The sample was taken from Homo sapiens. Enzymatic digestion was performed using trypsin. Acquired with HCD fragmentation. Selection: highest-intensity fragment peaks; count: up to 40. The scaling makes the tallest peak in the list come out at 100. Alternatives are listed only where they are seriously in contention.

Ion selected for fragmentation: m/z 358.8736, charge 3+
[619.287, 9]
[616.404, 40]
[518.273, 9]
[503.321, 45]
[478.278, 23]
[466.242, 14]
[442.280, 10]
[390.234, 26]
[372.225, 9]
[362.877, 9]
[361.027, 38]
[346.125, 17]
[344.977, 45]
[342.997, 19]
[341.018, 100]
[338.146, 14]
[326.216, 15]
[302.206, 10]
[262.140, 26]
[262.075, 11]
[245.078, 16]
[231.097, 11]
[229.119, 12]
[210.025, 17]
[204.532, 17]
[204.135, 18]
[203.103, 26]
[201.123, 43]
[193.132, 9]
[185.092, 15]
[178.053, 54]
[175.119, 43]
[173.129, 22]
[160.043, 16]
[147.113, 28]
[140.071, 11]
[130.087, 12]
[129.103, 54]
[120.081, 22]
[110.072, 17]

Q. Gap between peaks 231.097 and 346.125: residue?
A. The two peaks differ by 115.028; this matches aspartate (D), residue mass 115.027.

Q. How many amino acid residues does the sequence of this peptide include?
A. 9 residues long.

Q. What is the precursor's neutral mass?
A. (m/z − 1.00728) × 3 = 1073.599 Da.

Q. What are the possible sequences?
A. TEDIIIKDK (99%)

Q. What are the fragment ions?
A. 129.10 = y1-H2O, 130.09 = y1-NH3, 147.11 = y1, 203.10 = a2, 231.10 = b2, 262.14 = y2, 346.13 = b3, 372.23 = y3-H2O, 390.23 = y3, 478.28 = y8-H2O²⁺, 503.32 = y4, 616.40 = y5

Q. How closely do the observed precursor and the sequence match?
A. The calculated value is m/z 358.8729, and the resulting error is +2.0 ppm.

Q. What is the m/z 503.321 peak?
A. The annotation at m/z 503.321 is y4, which stands for the last 4 residues (IKDK), charge 1+.